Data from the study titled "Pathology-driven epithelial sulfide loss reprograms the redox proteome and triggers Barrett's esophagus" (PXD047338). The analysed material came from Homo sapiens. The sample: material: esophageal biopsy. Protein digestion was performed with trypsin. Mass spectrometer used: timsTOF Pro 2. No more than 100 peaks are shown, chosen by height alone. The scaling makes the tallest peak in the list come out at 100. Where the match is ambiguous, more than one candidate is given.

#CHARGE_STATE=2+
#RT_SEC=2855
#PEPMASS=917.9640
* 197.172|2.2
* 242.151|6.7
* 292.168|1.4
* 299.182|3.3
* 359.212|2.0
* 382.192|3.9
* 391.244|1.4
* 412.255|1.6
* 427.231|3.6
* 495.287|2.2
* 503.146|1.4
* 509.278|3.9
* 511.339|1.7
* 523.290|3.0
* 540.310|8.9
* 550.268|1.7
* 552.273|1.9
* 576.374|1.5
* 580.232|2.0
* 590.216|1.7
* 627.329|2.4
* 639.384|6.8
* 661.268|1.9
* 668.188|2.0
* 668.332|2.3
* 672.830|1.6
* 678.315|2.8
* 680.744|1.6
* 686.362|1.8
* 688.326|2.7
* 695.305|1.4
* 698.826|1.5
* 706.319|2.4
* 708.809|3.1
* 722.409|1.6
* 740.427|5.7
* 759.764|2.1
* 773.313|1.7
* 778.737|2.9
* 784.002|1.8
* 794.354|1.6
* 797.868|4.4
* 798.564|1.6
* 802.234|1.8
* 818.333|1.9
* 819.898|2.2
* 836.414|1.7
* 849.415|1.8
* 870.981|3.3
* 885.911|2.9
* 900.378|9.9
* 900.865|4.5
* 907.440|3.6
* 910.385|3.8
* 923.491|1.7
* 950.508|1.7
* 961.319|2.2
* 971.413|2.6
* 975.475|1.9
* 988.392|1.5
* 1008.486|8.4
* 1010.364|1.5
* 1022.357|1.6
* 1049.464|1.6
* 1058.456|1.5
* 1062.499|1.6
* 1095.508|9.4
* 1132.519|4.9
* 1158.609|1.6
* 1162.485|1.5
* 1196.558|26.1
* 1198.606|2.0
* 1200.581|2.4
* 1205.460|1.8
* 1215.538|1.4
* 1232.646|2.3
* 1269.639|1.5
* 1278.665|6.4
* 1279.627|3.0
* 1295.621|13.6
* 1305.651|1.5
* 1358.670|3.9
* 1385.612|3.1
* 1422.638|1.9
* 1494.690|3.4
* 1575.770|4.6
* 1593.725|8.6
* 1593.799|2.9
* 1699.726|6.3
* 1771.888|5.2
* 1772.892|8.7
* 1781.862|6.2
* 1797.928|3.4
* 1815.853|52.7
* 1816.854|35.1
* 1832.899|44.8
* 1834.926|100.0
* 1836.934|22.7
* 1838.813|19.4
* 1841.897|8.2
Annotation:
550.268 y4
678.315 y5
907.440 y7
1008.486 y8
1095.508 y9
1196.558 y10
1295.621 y11
1593.799 y14
242.151 b2
427.231 b4
540.310 b5
639.384 b6
740.427 b7
1575.770 y14-18
523.290 b5-17
722.409 b7-18
1834.926 precursor
Top candidate: LQQGIVTSTTQQM[Oxidation]IDR
Probability: 0.99
Mods: oxidation on M13; Elemental formula: C75H131N23O28S; Monoisotopic mass: 1833.9255 Da; Mass error: -6.5 ppm; Share of listed intensity explained: 35%; Cleavages seen: 9 of 15; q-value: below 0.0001; Species: Homo sapiens